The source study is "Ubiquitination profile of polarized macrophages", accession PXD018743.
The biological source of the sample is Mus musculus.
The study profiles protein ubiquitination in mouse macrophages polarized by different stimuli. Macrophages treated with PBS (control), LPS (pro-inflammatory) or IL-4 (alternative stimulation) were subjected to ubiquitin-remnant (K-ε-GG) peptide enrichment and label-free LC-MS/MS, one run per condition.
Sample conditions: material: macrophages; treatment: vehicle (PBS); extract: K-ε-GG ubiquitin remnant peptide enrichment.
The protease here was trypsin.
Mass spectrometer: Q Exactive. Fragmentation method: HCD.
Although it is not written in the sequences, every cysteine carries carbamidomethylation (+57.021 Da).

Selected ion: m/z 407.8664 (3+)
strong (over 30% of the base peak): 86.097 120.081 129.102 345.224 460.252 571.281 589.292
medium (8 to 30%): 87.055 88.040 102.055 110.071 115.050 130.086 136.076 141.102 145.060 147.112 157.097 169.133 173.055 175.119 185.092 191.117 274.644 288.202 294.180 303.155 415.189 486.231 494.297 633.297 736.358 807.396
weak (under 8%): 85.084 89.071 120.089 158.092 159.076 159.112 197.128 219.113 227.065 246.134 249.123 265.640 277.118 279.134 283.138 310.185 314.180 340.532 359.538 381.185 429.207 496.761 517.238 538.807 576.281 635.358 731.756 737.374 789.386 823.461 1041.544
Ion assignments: y1 +R (175.119), y2 +L (288.202), y3 +G (345.224), y4 +D (460.252), y5 +E (589.292), y6 +F (736.358), y7 +A (807.396), b2 +DG (173.055), b3 +K[GG] (415.189), b4 +A (486.231), b5 +F (633.297), y1-NH3 (158.092), y5-H2O (571.281), y7-H2O (789.386), a1 (88.040), a2 (145.060), AF-CO internal (191.117), AF internal (219.113), FE-CO internal (249.123), FE internal (277.118), K[GG]A internal (314.180), imm L/I (86.097), imm E (102.055), imm F (120.081)
Leading candidate: DGK[GG]AFEDGLR (prob. 99%)
Chemical formula: C51H80N16O19 | Calculated monoisotopic mass: 1220.5786 Da | Precursor mass error: -1.0 ppm | Cleavages seen: 8 of 9 | Source protein: Double-stranded RNA-specific adenosine deaminase (Adar, Q99MU3) | Position in protein: 1036-1045 | Measured neutral mass: 1220.577 Da | Residues whose order the peaks leave open: D1-G2